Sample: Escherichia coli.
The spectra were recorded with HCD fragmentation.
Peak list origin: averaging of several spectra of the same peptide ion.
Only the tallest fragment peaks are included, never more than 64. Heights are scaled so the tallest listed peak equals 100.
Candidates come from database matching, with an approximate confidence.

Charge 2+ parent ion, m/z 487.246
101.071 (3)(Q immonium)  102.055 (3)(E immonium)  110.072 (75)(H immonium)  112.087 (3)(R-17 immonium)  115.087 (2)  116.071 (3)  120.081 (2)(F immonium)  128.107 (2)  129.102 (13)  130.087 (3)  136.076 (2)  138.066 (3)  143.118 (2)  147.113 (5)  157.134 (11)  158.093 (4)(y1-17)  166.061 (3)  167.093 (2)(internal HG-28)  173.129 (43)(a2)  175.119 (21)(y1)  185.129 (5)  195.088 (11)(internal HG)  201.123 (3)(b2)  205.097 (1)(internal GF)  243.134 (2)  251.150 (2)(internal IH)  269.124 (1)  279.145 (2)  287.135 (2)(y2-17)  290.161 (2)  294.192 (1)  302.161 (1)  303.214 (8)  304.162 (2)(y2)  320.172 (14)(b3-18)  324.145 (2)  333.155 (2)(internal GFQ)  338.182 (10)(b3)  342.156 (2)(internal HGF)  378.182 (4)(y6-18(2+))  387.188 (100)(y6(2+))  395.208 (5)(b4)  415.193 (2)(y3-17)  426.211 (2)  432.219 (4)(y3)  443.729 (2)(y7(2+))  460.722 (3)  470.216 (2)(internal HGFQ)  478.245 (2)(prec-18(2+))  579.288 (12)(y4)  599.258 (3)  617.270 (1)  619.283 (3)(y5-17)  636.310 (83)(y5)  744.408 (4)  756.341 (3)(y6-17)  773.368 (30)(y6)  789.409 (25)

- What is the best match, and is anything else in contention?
  SIHGFQER
Posterior probability: 0.99

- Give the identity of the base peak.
  The peak at m/z 387.188 is assigned to y6(2+), which represents the last 6 residues (HGFQER), charge 2+.

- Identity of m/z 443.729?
  At m/z 443.729 the ion is y7(2+), which denotes the last 7 residues (IHGFQER), charge 2+.

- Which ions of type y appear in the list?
  y1, y2, y3, y4, y5, y6 and y7.